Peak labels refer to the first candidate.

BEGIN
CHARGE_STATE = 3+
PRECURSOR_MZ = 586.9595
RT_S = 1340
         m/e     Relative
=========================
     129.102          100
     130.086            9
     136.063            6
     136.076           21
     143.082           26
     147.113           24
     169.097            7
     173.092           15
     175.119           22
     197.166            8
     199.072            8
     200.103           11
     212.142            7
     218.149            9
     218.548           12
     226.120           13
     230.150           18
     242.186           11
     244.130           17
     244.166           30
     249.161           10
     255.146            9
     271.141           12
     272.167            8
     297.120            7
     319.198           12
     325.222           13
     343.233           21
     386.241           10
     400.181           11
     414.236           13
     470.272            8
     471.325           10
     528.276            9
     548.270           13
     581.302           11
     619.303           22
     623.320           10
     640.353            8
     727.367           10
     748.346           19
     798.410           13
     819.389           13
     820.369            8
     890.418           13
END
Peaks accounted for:
y1 +K	147.113
y2 +A	218.149
y3 +T	319.198
y5 +ND	548.270
y6 +A	619.303
y7 +E	748.346
y8 +A	819.389
y9 +A	890.418
b2 +AA	143.082
b3 +Q	271.141
b4 +E	400.181
b5 +K	528.276
b7 +AQ	727.367
b8 +A	798.410
y1-H2O	129.102
y1-NH3	130.086
b6-H2O	581.302
Top hit: AAQEKAQAAAAEANDTAK, very high
Mass error: +1.3 ppm
Cleavages seen: 14 of 17
Order not shown by the fragments: A6-Q7, N14-D15

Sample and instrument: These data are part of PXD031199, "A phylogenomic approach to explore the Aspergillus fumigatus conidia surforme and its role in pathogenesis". Recorded for this sample: material: conidial surface peptides (trypsin shaving); medium: potato dextrose agar. Digestion: trypsin. Instrument: Q Exactive HF.